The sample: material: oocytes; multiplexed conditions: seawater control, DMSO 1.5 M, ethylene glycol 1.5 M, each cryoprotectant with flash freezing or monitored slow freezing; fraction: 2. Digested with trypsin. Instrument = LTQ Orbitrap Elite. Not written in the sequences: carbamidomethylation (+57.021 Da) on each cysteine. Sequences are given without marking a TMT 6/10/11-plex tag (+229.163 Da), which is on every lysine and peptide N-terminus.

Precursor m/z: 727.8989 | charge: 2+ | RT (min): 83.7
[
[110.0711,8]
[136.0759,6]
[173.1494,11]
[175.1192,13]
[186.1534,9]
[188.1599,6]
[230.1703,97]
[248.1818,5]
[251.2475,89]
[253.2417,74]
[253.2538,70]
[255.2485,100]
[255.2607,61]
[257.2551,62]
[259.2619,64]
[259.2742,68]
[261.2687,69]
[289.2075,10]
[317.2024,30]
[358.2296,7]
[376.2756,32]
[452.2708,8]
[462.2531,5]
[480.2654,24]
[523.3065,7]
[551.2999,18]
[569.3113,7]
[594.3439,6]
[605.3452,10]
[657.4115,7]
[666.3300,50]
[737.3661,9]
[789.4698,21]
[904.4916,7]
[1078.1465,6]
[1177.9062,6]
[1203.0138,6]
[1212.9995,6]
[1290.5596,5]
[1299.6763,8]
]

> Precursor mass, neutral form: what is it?
1453.783 Da, calculated as (m/z − 1.00728) × 2.

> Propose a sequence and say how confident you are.
SYADAINDK (secure, 99%)

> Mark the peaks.
  230.1703 intact tag
  666.3300 b4
  376.2756 y1
  317.2024 b1
  480.2654 b2
  789.4698 y5
  551.2999 b3
  605.3452 y3
  289.2075 a1
  737.3661 b5
  452.2708 a2
  904.4916 y6
  523.3065 a3
  136.0759 imm. Y
  462.2531 b2-H2O

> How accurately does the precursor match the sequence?
Error +1.0 ppm vs. calculated m/z 727.8982.

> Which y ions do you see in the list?
y1, y3, y5 and y6.

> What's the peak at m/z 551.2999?
m/z: 551.2999 | Ion: b3 | Description: the first 3 residues (SYA), charge 1+